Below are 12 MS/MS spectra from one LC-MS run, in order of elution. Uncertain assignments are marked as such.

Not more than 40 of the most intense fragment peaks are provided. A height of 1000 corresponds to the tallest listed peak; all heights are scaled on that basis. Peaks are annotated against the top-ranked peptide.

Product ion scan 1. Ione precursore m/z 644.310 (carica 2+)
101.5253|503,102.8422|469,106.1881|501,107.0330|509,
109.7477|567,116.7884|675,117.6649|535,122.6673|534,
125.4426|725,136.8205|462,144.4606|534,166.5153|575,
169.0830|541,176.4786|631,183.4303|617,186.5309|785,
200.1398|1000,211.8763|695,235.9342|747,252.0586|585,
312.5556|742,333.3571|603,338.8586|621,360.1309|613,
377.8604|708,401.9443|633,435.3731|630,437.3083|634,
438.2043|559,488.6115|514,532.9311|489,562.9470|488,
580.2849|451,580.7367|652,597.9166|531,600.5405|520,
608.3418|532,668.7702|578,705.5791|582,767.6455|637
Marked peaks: none
First choice: unknown

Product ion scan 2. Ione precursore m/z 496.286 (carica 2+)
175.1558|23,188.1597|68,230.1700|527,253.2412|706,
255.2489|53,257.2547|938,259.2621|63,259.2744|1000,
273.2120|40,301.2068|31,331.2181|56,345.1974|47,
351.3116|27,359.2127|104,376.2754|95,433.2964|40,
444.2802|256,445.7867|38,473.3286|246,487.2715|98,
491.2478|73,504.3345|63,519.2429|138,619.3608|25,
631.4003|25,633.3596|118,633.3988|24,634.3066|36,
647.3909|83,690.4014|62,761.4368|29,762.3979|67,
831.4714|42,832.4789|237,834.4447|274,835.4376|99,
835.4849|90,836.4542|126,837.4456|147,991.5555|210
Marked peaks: none
First choice: none found

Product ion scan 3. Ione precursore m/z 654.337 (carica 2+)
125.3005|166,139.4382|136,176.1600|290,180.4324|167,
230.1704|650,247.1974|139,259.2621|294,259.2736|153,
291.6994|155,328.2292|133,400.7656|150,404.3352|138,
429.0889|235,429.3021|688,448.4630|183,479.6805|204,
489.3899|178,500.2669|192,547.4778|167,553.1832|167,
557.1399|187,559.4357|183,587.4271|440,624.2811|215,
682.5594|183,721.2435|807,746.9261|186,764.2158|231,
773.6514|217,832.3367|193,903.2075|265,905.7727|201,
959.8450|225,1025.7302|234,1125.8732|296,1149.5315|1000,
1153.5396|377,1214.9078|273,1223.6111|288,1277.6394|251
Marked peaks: none
First choice: not identified

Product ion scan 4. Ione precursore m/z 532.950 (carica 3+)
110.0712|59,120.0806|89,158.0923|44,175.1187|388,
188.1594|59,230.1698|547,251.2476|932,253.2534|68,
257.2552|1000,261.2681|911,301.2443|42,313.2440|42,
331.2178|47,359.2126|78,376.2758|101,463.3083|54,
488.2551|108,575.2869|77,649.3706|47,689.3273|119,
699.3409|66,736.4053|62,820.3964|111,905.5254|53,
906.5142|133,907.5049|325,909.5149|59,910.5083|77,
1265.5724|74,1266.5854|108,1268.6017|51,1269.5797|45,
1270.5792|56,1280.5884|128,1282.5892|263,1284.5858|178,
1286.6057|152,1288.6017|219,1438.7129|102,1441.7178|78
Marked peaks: F immonium = 120.0806 | y1-NH3 = 158.0923 | y1 = 175.1187 | intact tag = 230.1698 | a1 = 331.2178 | b1 = 359.2126 | b2 = 488.2551 | b3 = 575.2869 | b4 = 689.3273
First choice: [TMT6plex]-EESNNK[TMT6plex]FDR
Confidence: 0.80

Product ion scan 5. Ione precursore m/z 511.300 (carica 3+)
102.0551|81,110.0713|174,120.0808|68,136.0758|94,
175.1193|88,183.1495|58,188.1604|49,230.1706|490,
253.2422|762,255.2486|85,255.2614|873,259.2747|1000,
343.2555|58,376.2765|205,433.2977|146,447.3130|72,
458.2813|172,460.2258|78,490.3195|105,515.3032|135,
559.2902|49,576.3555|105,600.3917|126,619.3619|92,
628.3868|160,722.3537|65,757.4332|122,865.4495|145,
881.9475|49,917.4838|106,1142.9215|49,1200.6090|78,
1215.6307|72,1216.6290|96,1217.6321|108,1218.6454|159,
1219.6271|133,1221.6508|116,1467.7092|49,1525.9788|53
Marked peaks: E immonium = 102.0551 | intact tag = 230.1706 | b1 = 343.2555 | y1 = 376.2765 | b2 = 458.2813 | y2 = 490.3195 | b3 = 515.3032 | a4 = 600.3917 | y3 = 619.3619 | b4 = 628.3868 | b5 = 757.4332
First choice: [TMT6plex]-IDGLERENK[TMT6plex]
Confidence: 0.99
Calculated mass: 1530.8772 Da
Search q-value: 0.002
Order taken from the database: none

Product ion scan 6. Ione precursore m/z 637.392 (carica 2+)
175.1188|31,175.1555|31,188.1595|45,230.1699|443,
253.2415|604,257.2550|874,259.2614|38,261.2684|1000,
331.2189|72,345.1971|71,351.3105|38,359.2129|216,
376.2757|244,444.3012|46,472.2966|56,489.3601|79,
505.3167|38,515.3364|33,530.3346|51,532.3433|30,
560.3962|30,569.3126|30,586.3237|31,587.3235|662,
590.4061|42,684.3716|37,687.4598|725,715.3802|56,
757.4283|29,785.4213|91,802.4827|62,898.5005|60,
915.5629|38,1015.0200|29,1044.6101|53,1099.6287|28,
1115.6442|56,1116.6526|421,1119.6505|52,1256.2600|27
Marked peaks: intact tag = 230.1699 | a1 = 331.2189 | b1 = 359.2129 | y1 = 376.2757 | a2 = 444.3012 | b2 = 472.2966 | y2 = 489.3601 | b3-H2O = 569.3126 | b3 = 587.3235 | y3 = 590.4061 | b4 = 684.3716 | y4 = 687.4598 | a5 = 757.4283 | b5 = 785.4213 | y5 = 802.4827 | b6 = 898.5005 | y6 = 915.5629
First choice: [TMT6plex]-EIDPTIK[TMT6plex]
Confidence: 0.90
Calculated mass: 1272.7695 Da
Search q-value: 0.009
Protein's organism: Mytilus galloprovincialis
Order taken from the database: none

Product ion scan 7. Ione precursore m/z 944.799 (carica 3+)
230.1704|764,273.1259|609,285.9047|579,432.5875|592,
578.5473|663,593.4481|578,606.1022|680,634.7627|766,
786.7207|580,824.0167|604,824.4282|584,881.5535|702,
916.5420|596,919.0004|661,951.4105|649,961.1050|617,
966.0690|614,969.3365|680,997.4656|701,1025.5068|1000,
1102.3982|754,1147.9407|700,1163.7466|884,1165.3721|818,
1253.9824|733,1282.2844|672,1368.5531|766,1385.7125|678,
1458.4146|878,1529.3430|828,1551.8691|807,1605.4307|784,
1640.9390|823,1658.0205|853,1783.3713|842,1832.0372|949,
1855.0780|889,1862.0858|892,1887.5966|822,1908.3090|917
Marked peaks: intact tag = 230.1704 | b6 = 824.4282 | y9 = 997.4656 | b8 = 1025.5068
First choice: [TMT6plex]-YSGSTVNSPSLTINNAALSDEGSYR
Confidence: 0.60

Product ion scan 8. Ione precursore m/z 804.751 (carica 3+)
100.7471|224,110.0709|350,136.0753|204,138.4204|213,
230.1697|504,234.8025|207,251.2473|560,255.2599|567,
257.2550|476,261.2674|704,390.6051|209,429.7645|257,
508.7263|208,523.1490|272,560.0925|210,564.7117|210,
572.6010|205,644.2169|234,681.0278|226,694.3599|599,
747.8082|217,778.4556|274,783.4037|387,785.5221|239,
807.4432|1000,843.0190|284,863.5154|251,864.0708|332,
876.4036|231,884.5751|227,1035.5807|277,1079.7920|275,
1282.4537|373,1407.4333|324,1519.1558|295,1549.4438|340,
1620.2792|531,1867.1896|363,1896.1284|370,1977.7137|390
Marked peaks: none
First choice: none found

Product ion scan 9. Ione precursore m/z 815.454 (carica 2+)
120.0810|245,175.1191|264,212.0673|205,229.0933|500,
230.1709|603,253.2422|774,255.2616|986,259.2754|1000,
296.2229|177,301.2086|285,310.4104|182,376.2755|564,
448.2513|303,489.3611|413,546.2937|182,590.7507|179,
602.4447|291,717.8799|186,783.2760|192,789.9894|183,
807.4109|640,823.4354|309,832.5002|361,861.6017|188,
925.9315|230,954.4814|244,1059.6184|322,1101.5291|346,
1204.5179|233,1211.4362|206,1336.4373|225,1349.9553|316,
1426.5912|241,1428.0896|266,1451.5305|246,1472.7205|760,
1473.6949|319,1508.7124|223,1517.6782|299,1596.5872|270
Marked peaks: none
First choice: unassigned

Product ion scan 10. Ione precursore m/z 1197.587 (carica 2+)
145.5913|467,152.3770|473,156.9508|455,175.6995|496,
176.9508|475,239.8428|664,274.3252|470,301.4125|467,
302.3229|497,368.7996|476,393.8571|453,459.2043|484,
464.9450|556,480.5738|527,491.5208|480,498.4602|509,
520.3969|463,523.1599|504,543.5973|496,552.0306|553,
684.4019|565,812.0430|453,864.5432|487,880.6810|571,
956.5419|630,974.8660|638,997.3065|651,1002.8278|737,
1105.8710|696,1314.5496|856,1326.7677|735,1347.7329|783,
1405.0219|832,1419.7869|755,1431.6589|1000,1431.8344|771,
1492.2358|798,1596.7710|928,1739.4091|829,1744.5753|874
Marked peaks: none
First choice: none found

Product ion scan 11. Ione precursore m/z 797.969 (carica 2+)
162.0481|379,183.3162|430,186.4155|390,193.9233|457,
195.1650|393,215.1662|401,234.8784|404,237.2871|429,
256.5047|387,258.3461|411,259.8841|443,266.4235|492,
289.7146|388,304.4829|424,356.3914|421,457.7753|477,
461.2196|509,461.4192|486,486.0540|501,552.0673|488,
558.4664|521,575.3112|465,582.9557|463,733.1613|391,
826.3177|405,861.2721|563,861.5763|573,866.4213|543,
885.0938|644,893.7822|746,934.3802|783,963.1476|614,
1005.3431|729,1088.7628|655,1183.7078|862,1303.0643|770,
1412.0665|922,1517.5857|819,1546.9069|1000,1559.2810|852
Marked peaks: none
First choice: not identified

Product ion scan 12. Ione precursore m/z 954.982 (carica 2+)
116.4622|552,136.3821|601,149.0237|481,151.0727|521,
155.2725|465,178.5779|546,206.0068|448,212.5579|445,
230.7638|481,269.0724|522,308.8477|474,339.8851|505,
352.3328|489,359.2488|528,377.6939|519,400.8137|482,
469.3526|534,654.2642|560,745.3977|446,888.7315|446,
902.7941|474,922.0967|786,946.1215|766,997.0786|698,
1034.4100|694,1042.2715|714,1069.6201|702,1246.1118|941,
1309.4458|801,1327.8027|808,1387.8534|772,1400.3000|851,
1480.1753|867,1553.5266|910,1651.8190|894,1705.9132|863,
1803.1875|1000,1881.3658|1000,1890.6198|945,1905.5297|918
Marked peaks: none
First choice: no reliable match

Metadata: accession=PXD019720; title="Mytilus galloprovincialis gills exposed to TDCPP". Organism(s): Mytilus galloprovincialis. Sample conditions: run type: fraction series; material: gills; mixed conditions: control, solvent control (acetone) and TDCPP 10 µg/L at 7 and 28 days; extract: high pH reversed-phase peptide fraction; fraction: fraction 3. The digest was prepared with trypsin. MS instrument: LTQ Orbitrap Elite.